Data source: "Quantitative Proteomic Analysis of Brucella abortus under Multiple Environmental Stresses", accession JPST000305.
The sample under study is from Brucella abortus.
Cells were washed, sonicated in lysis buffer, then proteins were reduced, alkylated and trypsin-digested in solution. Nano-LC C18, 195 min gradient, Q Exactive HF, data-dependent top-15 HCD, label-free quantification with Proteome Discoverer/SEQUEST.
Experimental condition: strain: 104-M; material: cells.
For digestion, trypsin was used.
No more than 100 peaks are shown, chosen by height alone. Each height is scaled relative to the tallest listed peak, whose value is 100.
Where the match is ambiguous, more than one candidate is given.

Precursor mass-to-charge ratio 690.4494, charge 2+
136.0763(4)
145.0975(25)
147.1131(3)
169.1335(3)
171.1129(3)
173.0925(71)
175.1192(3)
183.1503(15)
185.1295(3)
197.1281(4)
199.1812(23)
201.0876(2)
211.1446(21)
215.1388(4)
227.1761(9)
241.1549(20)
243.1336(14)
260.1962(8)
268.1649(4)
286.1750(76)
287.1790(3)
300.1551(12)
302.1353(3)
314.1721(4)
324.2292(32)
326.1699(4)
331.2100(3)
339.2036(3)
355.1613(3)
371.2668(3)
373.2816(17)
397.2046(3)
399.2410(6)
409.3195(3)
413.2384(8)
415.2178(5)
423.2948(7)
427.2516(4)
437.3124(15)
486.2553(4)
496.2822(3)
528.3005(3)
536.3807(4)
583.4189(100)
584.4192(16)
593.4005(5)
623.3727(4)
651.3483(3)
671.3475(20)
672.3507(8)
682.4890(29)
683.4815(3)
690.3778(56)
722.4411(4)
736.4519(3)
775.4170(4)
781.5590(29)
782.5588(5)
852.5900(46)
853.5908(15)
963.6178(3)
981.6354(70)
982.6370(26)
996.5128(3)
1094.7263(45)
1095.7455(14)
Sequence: TAIIEAVVPILIK (prob. 99%)
PTMs: none | Monoisotopic mass: 1378.8799 Da | Share of listed intensity explained: 79% | Species: Brucella abortus | Neutral mass: 1378.884 Da | Order taken from the database: T1-A2, P9-I10
What each peak is: 145.0975 a2 | 147.1131 y1 | 169.1335 internal VP-CO | 171.1129 internal AV | 173.0925 b2 | 183.1503 internal PI-CO | 185.1295 internal AI | 197.1281 internal VP | 199.1812 internal II-CO | 201.0876 internal EA | 211.1446 internal PI | 215.1388 internal IE-CO | 227.1761 internal II | 243.1336 internal IE | 260.1962 y2 | 268.1649 b3-H2O | 286.1750 b3 | 287.1790 b3 iso1 | 300.1551 internal EAV | 314.1721 internal IEA | 324.2292 internal PIL | 373.2816 y3 | 413.2384 internal IEAV | 423.2948 internal VPIL | 437.3124 internal PILI | 528.3005 b5 | 583.4189 y5 | 584.4192 y5 iso1 | 682.4890 y6 | 781.5590 y7 | 782.5588 y7 iso1 | 852.5900 y8 | 853.5908 y8 iso1 | 963.6178 y9-H2O | 981.6354 y9 | 982.6370 y9 iso1 | 1094.7263 y10